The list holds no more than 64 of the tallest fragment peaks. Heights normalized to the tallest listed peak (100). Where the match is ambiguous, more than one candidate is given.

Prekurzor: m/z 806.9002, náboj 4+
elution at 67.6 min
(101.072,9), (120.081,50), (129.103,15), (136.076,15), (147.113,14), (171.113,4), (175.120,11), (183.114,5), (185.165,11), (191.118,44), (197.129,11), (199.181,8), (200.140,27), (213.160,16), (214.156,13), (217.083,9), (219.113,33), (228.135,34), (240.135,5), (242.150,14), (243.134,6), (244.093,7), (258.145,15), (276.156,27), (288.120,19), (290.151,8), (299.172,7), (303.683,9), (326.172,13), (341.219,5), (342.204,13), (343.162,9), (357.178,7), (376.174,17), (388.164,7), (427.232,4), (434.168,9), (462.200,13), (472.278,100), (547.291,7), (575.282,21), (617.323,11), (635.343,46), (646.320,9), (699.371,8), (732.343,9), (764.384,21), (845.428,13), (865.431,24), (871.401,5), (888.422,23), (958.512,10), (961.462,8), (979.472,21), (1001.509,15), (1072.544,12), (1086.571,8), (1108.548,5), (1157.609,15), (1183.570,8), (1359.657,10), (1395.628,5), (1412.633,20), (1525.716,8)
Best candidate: AFAGDIANQLATDAVQILGGN(deam)GFNTEYPVEK
P(correct): 95%
Modified residues: deamidation on N21
Formula: C143H218N36O49
Calculated mass: 3223.5673 Da
Precursor mass error: +1.3 ppm
Backbone bonds with an ion: 19 of 30
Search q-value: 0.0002
Protein: Medium-chain specific acyl-CoA dehydrogenase, mitochondrial (ACADM, P11310)
Residues: 359-389
Observed mass: 3223.572 Da
Residues whose order the peaks leave open: A1-F2, G4-D5, N8-Q9, T12-A14, V15-I17, G19-N21, G22-F23, P28-V29
Assigned peaks:
472.278,y4
120.081,Imm-F
635.343,y5
191.118,a2
228.135,internal VQ
219.113,b2
200.140,internal VQ-CO
276.156,y2
865.431,y7
888.422,b9
764.384,y6
575.282,b6
979.472,y8
1412.633,y13
288.120,internal ATD
136.076,Imm-Y
129.103,y1-H2O
1001.509,b10
258.145,y2-H2O
147.113,y1
242.150,internal QL
214.156,internal QL-CO
326.172,internal PVE
462.200,b5
1072.544,b11
197.129,internal PV
1359.657,b14
217.083,internal TD
101.072,Imm-Q
434.168,internal N(deam)GFN
646.320,b7
343.162,internal LGGN(deam)
1525.716,y14
290.151,b3
1183.570,y10
961.462,y8-H2O
244.093,internal AGD
547.291,a6
357.178,internal AGDI
299.172,internal IAN
871.401,b9-NH3
341.219,internal VQI
171.113,internal AV
427.232,internal IANQ

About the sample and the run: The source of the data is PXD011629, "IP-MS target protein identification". Experimental condition: material: SDS-PAGE gel band of immunoprecipitate; treatment: immunoprecipitation with monoclonal antibody; extract: antibody pull-down, in-gel digest. Cleaved with trypsin. Fragmentation = HCD.